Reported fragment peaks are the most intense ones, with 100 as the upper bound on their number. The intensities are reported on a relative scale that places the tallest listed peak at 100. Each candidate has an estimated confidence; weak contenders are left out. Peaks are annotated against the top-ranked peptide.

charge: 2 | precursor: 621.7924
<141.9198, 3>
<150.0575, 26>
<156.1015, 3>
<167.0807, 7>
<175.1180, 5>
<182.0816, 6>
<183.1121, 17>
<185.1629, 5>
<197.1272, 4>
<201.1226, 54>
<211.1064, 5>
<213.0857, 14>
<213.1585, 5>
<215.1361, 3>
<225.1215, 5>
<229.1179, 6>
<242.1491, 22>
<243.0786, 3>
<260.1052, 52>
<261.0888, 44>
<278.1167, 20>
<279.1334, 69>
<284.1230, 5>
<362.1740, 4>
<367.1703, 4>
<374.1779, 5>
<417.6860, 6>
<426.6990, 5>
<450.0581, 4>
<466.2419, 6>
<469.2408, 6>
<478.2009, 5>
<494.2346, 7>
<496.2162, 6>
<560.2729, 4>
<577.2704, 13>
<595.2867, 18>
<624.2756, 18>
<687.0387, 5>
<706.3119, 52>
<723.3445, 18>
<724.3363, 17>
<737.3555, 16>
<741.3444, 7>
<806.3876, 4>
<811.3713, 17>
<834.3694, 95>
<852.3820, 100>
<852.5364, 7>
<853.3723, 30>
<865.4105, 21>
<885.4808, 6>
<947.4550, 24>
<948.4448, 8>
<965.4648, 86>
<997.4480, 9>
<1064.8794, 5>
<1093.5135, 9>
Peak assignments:
150.0575	y(1)
278.1167	y(2)
229.1179	b(2)
494.2346	b(5)
595.2867	b(6)
724.3363	b(7)
852.3820	b(8)
426.6990	b(8)++
965.4648	b(9)
1093.5135	b(10)
260.1052	y(2)-H2O
261.0888	y(2)-NH3
374.1779	y(3)-NH3
997.4480	y(9)-NH3
211.1064	b(2)-H2O
577.2704	b(6)-H2O
706.3119	b(7)-H2O
834.3694	b(8)-H2O
417.6860	b(8)-H2O++
947.4550	b(9)-H2O
948.4448	b(9)-NH3
201.1226	a(2)
466.2419	a(5)
242.1491	internal-QL
367.1703	internal-AGHT
496.2162	internal-HTEQ
Possible peptides:
1. EVAGHTEQLQM (prob. 99%)
Modifications: none; Elemental formula: C51H83N15O19S; Theoretical neutral mass: 1241.5710 Da; Error: -0.6 ppm; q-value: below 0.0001; Protein: Keratin, type I cytoskeletal 19 (KRT19, P08727); Protein's organism: Homo sapiens; Neutral mass: 1241.570 Da

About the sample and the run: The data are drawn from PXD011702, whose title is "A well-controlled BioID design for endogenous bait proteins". The analysed material came from Homo sapiens. Experimental condition: strain: HCT116; material: cells; treatment: doxorubicin and biotin; dose: doxorubicin 1 µM; biotin 50 µM; time: 24 h; medium: McCoy's 5A with dialyzed FBS; extract: streptavidin enrichment of biotinylated proteins. Enzymatic digestion was performed using trypsin. MS used: Q Exactive. Peaks come from MaxQuant's processed lists, in which most multiply charged fragments are given as 1+.